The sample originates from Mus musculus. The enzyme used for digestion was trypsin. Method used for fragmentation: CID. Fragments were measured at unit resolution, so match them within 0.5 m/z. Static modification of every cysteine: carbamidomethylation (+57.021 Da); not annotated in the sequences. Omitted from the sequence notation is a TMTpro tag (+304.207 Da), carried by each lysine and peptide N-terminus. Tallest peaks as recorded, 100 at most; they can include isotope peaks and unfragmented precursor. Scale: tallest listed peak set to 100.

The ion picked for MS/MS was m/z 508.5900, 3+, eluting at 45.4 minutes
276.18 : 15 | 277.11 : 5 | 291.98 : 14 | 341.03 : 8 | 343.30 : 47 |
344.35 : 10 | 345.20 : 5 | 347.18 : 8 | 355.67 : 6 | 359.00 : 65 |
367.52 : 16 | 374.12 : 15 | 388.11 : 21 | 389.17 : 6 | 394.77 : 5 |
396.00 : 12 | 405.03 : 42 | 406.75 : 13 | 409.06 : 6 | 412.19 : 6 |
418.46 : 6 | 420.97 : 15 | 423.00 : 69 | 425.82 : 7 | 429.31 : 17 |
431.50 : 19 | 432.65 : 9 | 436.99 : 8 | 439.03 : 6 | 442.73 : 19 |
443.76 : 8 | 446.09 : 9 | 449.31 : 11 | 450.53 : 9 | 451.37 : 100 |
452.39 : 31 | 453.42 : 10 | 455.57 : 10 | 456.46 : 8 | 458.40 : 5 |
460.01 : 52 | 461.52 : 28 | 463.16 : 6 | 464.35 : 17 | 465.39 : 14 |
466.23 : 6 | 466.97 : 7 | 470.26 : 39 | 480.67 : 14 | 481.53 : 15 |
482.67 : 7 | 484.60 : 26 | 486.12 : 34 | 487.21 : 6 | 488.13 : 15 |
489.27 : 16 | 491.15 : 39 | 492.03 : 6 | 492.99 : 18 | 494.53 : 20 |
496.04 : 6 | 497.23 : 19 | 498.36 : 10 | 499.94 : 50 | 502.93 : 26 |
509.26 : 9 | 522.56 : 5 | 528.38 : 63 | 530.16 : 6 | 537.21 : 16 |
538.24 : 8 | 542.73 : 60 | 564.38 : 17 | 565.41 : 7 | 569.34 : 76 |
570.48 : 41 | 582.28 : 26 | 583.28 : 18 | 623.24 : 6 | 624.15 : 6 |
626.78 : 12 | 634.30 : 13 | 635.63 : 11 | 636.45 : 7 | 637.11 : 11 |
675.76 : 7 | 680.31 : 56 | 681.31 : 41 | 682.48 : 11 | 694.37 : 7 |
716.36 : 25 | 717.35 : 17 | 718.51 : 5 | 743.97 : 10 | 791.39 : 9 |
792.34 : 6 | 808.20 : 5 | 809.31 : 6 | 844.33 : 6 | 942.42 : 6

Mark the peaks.
343.30 y3 +PAR | 623.24 y5 +S[+79.9663]L | 680.31 y6 +G | 405.03 y7++ +Q | 569.34 b2 +TY | 716.36 b3 +F | 844.33 b4 +Q | 451.37 b5++ +G | 355.67 y7-H3PO4++ | 582.28 b7-H2O++ or y6-H3PO4 | 502.93 prec-H2O+++

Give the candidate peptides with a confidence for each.
TYFQGS[+79.9663]LPAR (near certain)